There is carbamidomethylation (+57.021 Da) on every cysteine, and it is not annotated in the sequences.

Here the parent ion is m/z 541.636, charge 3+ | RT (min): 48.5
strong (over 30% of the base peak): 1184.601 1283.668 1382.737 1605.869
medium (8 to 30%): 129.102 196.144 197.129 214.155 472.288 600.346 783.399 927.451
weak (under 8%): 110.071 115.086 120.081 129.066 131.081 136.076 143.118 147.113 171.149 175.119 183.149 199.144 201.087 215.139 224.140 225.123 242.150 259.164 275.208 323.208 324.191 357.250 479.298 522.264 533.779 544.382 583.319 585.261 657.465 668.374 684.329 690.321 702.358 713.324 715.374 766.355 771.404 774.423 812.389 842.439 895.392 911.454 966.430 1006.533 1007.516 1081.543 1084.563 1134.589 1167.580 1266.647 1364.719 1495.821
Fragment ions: 110.07 [Imm-H]; 115.09 [a2]; 129.10 [y1-18]; 147.11 [y1]; 275.21 [y2]; 357.25 [y3-17]; 522.26 [b5]; 544.38 [y5]; 657.47 [y6]; 702.36 [b7-64]; 766.36 [b7]; 895.39 [b8]; 966.43 [b9]
Sequence: AALHEPM[+15.9949]EALAVVKK (confidence 90%)
Mods: oxidation on M7
Theoretical neutral mass: 1621.8862 Da
Explained intensity: 9%
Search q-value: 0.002
Observed mass: 1621.886 Da

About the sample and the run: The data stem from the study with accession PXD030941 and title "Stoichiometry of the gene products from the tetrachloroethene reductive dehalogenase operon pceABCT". Enzyme used for proteolysis: trypsin. Tandem mass spectra were obtained on Orbitrap Exploris 480.